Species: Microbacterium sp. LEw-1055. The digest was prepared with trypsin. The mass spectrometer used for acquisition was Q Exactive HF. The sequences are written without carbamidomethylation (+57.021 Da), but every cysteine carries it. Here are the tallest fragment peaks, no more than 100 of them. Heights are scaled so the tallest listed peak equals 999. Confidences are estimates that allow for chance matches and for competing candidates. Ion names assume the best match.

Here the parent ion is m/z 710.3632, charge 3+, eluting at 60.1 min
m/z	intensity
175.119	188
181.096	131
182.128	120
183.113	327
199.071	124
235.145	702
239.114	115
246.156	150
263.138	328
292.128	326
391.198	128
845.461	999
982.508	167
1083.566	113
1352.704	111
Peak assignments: 175.119 y(1); 235.145 a(2); 239.114 internal-TH; 263.138 b(2); 292.128 internal-YQ; 391.198 b(3); 845.461 y(8); 1083.566 y(10); 1352.704 y(13)
Possible sequences:
* VYQVDTAPTATHPNVGGFVR, fairly high
Modified residues: none; Molecular formula: C95H145N27O29; Monoisotopic mass: 2128.0702 Da; Precursor error: -1.1 ppm; Observed mass: 2128.068 Da; Order not shown by the fragments: V1-Y2, V4-A7, P8-A10, T11-H12, P13-V19